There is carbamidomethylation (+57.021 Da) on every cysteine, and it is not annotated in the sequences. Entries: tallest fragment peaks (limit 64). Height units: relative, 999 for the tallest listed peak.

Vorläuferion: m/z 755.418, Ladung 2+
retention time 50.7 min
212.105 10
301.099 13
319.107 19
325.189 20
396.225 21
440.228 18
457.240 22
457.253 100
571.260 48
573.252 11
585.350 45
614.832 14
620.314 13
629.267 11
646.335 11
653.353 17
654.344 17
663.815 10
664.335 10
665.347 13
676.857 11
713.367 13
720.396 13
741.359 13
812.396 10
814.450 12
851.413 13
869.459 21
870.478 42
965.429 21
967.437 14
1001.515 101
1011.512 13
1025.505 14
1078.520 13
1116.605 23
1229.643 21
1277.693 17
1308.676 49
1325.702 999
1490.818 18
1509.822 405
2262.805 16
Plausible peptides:
1) AIPNIMDGLKPGQR	50%
2) AIPNLMDGLKPGQR	50%
Measured neutral mass: 1508.821 Da
Peak labels for the leading candidate:
457.253 → y4
585.350 → y5
870.478 → y8
1001.515 → y9
614.832 → y11++
1325.702 → y12
396.225 → b4
812.396 → b8
440.228 → y4-NH3
1308.676 → y12-NH3
654.344 → y12-H2O++
1509.822 → precursor
212.105 → PN internal
325.189 → IPN internal

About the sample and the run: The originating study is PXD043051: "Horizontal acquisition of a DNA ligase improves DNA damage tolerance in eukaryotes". The sample is from Adineta vaga. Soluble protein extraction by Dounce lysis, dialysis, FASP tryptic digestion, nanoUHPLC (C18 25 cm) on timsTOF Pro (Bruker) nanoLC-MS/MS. The sample: material: whole animal soluble protein extract. The proteins were cleaved with trypsin. Which instrument? timsTOF Pro.